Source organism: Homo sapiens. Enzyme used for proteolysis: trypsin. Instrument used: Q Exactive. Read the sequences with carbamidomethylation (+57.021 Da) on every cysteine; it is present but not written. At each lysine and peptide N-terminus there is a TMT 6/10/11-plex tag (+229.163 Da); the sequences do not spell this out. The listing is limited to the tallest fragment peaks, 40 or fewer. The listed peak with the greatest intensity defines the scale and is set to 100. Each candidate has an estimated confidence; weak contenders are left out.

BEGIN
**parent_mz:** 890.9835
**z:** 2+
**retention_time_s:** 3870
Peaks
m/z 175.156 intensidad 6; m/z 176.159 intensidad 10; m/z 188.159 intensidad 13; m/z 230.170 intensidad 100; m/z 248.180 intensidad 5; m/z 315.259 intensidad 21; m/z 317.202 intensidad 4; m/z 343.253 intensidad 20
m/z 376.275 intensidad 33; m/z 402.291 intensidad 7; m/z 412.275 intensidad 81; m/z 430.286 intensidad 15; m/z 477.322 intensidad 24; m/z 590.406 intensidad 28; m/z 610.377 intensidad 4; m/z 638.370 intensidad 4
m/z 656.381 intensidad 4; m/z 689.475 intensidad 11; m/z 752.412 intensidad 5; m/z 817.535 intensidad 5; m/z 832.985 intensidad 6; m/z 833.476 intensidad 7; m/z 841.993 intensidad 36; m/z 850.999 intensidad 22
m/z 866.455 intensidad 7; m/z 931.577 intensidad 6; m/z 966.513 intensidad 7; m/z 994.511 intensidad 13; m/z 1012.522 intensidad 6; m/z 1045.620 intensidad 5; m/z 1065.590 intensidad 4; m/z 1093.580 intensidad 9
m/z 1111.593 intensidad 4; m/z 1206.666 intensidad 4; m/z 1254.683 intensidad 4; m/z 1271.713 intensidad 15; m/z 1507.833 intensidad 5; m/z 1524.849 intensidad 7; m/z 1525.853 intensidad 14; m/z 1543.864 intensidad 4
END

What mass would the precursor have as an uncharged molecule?
It comes to 1779.952 Da, via (m/z − 1.00728) × 2.

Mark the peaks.
376.28 y1 | 477.32 y2 | 590.41 y3 | 689.48 y4 | 817.54 y5 | 931.58 y6 | 1045.62 y7 | 1271.71 y9 | 343.25 b1 | 1254.68 y9-17 | 412.28 b2-98 | 638.37 b4-98 | 752.41 b5-98 | 866.46 b6-98 | 994.51 b7-98 | 1093.58 b8-98 | 1206.67 b9-98 | 315.26 a1 | 841.99 p-98(2+) | 230.17 whole tag

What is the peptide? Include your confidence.
LS[+79.9663]PENNQVLTK (prob. 0.99)

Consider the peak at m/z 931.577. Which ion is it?
The peak at m/z 931.577 is assigned to y6, which represents the last 6 residues (NQVLTK), charge 1+.

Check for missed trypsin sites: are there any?
Zero missed sites.